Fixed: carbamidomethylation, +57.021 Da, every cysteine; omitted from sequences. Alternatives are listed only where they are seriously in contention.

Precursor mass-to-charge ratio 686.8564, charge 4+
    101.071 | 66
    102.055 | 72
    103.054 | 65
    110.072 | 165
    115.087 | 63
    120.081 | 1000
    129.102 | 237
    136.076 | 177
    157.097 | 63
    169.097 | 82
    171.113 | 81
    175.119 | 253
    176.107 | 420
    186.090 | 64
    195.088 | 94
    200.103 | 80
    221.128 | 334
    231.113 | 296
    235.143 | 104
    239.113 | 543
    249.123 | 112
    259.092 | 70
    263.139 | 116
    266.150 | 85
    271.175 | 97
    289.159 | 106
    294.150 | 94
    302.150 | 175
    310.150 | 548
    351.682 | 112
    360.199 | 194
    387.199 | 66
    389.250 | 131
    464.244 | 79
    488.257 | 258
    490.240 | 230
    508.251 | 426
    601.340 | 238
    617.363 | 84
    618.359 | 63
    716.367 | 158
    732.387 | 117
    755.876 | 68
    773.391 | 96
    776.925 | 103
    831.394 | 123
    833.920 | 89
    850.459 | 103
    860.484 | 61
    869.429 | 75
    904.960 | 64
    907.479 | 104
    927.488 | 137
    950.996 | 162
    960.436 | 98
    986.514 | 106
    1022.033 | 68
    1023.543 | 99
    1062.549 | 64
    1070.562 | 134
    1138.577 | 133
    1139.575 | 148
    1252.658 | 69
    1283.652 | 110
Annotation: y1 = 175.119 | y2 = 289.159 | y3 = 360.199 | y4 = 488.257 | y5 = 601.340 | y6 = 716.367 | y7 = 831.394 | y8 = 960.436 | y11 = 1283.652 | y13++ = 776.925 | y14++ = 850.459 | y15++ = 907.479 | y16++ = 950.996 | y17++ = 986.514 | y18++ = 1022.033 | y19++ = 1070.562 | b2 = 239.113 | b3 = 310.150 | b5 = 508.251 | b7++ = 351.682 | b8 = 773.391 | b8++ = 387.199 | b5-H2O = 490.240 | b6-H2O++ = 294.150 | internal AP = 169.097 | internal QA = 200.103 | internal PPA = 266.150 | Imm-Q = 101.071 | Imm-E = 102.055 | Imm-H = 110.072 | Imm-F = 120.081
ID: THAPTPPAASNFLRPIIEDDLQANR - 99%
Modified residues: none
Molecular formula: C120H190N36O38
Theoretical neutral mass: 2743.4042 Da
Explained intensity: 60%
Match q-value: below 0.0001
Source protein: Glutamine--tRNA ligase (glnS, Q7WGA6)
Protein positions: 2-26
Precursor neutral mass: 2743.396 Da
Order taken from the database: T1-H2, P4-T5, L13-R14, P15-I17
Probably mixed in: FTAAGVEEIDYKDLDTLR/3 at m/z 686.01, with b2 = 249.123 | y3 = 389.250 | y5 = 617.363 | y6 = 732.387 | y7 = 860.484 | y8 = 1023.543 | y9 = 1138.577

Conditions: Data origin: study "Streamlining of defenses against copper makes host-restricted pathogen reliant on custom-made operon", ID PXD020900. The specimen is from Bordetella bronchiseptica. Sample details: material: cells; medium: Stainer-Scholte medium. Protein digestion was performed with trypsin. The instrument in this experiment was Q Exactive.